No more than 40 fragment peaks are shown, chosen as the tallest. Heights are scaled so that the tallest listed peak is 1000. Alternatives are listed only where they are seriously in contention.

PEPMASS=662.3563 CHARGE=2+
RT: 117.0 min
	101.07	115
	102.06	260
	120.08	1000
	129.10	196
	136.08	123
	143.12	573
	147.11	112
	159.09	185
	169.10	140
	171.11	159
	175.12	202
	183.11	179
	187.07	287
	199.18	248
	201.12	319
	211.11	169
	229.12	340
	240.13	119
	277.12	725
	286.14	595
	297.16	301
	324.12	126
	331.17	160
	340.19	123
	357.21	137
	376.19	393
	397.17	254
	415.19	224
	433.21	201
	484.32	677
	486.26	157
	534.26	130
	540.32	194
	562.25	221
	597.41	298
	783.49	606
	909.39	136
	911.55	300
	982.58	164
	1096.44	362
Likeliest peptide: EDPAQWIPVLR
Conf.: 0.99
PTMs: none
Molecular formula: C61H94N16O17
Calculated mass: 1322.6983 Da
Error: -0.2 ppm
Bonds covered: 7 of 10
Neutral mass: 1322.698 Da
Order not shown by the fragments: E1-D2, P8-L10
Explained peaks:
	101.07	115 "imm Q"
	102.06	260 "a1+"
	120.08	1000 "none"
	129.10	196 "none"
	136.08	123 "none"
	143.12	573 "none"
	147.11	112 "none"
	159.09	185 "imm W"
	169.10	140 "none"
	171.11	159 "none"
	175.12	202 "y1+"
	183.11	179 "none"
	187.07	287 "none"
	199.18	248 "none"
	201.12	319 "none"
	211.11	169 "none"
	229.12	340 "none"
	240.13	119 "none"
	277.12	725 "none"
	286.14	595 "none"
	297.16	301 "int(PAQ)"
	324.12	126 "b3-H2O+"
	331.17	160 "none"
	340.19	123 "none"
	357.21	137 "none"
	376.19	393 "none"
	397.17	254 "none"
	415.19	224 "none"
	433.21	201 "none"
	484.32	677 "y4+"
	486.26	157 "none"
	534.26	130 "none"
	540.32	194 "y9++"
	562.25	221 "none"
	597.41	298 "y5+"
	783.49	606 "y6+"
	909.39	136 "none"
	911.55	300 "y7+"
	982.58	164 "y8+"
	1096.44	362 "none"

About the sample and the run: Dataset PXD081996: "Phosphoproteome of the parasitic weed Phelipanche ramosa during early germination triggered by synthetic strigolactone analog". The sample: organism: Phelipanche ramosa; material: seeds. Proteolysis was carried out with trypsin. Recorded with HCD fragmentation (instrument: Orbitrap Exploris 240).